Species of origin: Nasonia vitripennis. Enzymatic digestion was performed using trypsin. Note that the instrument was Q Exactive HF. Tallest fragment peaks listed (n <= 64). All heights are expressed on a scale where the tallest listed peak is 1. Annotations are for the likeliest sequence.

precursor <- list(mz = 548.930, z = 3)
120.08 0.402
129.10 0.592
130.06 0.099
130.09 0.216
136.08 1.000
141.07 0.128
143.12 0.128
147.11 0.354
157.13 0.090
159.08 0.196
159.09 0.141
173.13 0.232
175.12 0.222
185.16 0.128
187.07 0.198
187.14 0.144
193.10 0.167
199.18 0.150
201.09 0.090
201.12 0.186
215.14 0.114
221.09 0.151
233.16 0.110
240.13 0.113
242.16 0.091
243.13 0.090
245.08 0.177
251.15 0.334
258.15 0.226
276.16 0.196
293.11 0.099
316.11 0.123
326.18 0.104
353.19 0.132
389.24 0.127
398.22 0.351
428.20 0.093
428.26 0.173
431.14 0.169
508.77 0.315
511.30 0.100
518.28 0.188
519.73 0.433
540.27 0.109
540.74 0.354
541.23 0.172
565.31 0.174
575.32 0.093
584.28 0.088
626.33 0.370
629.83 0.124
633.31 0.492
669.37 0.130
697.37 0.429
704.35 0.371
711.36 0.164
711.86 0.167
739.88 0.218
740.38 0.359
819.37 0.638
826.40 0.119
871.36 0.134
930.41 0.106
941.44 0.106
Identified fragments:
147.11 y1
276.16 y2
389.24 y3
518.28 y4
633.31 y5
704.35 y6
819.37 y7
251.15 b2
398.22 b3
511.30 b4
626.33 b5
697.37 b6
826.40 b7
941.44 b8
129.10 y1-H2O
130.09 y1-NH3
258.15 y2-H2O
930.41 y8-H2O
669.37 a6
316.11 int. DAE
431.14 int. DAED
120.08 F immonium
First choice: IHFLDAEDADEIEK
Confidence: very strong
Other contenders: n/a
Modified residues: none
Elemental formula: C72H109N17O27
Explained intensity: 45%
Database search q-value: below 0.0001
Organism: Nasonia vitripennis
Neutral mass: 1643.768 Da